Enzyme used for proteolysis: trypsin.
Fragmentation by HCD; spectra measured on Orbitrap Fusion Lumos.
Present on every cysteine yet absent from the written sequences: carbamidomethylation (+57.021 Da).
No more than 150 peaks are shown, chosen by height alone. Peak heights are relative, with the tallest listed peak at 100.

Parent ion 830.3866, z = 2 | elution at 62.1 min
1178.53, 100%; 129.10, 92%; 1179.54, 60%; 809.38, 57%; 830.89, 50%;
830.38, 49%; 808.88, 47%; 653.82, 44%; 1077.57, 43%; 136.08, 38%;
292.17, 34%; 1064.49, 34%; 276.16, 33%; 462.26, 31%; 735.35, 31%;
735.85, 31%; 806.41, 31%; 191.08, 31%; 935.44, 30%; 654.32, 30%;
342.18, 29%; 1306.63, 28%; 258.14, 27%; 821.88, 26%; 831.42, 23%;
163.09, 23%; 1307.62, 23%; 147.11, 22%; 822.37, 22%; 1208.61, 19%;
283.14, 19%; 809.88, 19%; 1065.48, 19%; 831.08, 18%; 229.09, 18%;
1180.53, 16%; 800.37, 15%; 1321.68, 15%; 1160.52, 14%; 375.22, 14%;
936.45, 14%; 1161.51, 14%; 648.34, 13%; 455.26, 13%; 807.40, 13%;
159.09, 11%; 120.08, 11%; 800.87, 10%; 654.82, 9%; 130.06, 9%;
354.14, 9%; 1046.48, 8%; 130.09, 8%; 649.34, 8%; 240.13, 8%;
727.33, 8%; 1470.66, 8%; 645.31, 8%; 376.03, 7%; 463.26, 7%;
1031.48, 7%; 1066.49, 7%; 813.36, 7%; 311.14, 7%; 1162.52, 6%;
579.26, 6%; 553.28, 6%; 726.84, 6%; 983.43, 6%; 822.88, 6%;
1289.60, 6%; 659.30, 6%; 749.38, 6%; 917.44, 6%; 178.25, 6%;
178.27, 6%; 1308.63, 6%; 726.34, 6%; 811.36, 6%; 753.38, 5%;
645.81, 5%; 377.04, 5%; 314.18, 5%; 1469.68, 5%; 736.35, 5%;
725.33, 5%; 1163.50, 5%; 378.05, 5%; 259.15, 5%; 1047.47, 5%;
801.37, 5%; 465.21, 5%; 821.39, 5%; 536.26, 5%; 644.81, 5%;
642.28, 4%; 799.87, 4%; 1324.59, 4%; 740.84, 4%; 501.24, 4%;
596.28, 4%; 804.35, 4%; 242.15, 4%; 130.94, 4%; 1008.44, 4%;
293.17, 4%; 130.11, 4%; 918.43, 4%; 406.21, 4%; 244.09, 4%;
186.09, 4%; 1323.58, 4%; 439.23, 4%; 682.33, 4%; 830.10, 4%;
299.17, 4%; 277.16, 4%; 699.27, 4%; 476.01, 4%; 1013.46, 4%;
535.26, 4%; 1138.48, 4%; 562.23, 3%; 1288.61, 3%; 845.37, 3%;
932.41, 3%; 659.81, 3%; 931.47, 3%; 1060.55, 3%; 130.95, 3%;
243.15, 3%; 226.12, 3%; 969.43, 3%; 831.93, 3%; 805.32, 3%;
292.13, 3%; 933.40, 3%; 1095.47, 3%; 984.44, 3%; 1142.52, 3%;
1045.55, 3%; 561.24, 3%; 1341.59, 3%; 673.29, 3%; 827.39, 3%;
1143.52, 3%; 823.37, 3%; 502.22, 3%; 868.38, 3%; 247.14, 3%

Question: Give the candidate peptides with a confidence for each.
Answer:
- (carb)-FYKNEEGTWSVEK | 90%

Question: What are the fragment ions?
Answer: 120.08 = immonium F; 129.10 = y(1)-H2O; 130.09 = y(1)-NH3; 130.11 = y(1)-H2O isotope; 136.08 = immonium Y; 147.11 = y(1); 159.09 = immonium W; 163.09 = a(1); 191.08 = b(1); 243.15 = internal-KN; 244.09 = internal-NE; 258.14 = y(2)-H2O; 259.15 = y(2)-H2O isotope; 276.16 = y(2); 277.16 = y(2) isotope; 292.17 = internal-YK; 293.17 = internal-YK isotope; 354.14 = b(2); 375.22 = y(3); 406.21 = internal-YKN; 462.26 = y(4); 463.26 = y(4) isotope; 465.21 = b(3)-NH3; 579.26 = b(4)-NH3; 596.28 = b(4); 644.81 = y(11)-H2O(2+); 645.31 = y(11)-NH3(2+); 645.81 = y(11)-NH3(2+) isotope; 648.34 = y(5); 649.34 = y(5) isotope; 653.82 = y(11)(2+); 654.32 = y(11)(2+) isotope; 654.82 = y(11)(2+) 2nd isotope; 725.33 = b(5); 726.34 = y(12)-H2O(2+); 726.84 = y(12)-NH3(2+); 735.35 = y(12)(2+); 735.85 = y(12)(2+) isotope; 736.35 = y(12)(2+) 2nd isotope; 749.38 = y(6); 806.41 = y(7); 821.39 = parent-H2O(2+); 821.88 = parent-NH3(2+); 822.37 = parent-NH3(2+) isotope; 822.88 = parent-NH3(2+) 2nd isotope; 917.44 = y(8)-H2O; 935.44 = y(8); 936.45 = y(8) isotope; 1046.48 = y(9)-H2O; 1047.47 = y(9)-H2O isotope; 1064.49 = y(9); 1065.48 = y(9) isotope; 1066.49 = y(9) 2nd isotope; 1160.52 = y(10)-H2O; 1161.51 = y(10)-NH3; 1162.52 = y(10)-NH3 isotope; 1178.53 = y(10); 1179.54 = y(10) isotope; 1180.53 = y(10) 2nd isotope; 1288.61 = y(11)-H2O; 1289.60 = y(11)-NH3; 1306.63 = y(11); 1469.68 = y(12)

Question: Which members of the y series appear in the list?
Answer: y1, y2, y3, y4, y5, y6, y7, y8, y9, y10, y11 and y12.